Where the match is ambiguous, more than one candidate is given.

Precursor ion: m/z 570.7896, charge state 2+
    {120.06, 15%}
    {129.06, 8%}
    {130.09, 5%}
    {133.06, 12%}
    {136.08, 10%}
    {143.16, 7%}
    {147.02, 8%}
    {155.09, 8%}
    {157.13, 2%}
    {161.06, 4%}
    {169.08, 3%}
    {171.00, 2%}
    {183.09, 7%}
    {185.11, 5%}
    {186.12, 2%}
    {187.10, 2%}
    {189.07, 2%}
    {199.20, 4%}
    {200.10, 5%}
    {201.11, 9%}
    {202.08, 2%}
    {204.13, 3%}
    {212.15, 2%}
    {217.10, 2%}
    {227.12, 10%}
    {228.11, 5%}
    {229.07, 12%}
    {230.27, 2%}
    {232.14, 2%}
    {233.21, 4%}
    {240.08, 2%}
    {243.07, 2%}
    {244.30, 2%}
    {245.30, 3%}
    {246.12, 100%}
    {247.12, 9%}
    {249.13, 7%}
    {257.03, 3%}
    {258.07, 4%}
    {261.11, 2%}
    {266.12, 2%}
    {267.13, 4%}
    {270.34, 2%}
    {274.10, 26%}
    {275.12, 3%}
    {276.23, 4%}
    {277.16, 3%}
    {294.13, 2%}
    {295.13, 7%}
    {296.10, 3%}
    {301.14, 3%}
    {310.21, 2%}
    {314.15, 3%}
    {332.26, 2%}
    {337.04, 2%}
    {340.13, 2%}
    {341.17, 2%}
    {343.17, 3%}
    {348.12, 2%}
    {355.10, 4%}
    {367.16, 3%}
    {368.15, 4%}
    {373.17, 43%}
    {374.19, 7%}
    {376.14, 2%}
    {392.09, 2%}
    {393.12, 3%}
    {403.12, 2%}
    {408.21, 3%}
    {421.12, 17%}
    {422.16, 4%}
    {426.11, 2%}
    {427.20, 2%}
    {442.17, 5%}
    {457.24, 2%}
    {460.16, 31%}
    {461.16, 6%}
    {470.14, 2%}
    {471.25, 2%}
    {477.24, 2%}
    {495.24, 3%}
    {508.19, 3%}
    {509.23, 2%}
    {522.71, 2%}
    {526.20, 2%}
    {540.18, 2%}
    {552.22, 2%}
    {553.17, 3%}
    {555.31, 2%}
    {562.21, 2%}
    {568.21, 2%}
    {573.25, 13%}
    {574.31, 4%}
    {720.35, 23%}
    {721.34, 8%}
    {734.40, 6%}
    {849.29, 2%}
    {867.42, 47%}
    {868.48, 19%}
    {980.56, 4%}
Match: C[Carbamidomethyl]LFFISPEK - 99%
Modifications: carbamidomethylation on C1
Mass error: -3.4 ppm
Matched intensity: 62%
Order not fixed by the main ion series: none
Fragment ions:
147.02  y1
276.23  y2
373.17  y3
460.16  y4
573.25  y5
720.35  y6
867.42  y7
980.56  y8
274.10  b2
421.12  b3
568.21  b4
129.06  y1-H2O
258.07  y2-H2O
355.10  y3-H2O
442.17  y4-H2O
133.06  a1
246.12  a2
393.12  a3
540.18  a4
120.06  imm. F
374.19  y3 isotope
422.16  b3 isotope
461.16  y4 isotope
574.31  y5 isotope
721.34  y6 isotope
868.48  y7 isotope

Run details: Source species: Plasmodium berghei anka. Experimental condition: strain: ANKA. Fragment tolerance: 0.5 m/z.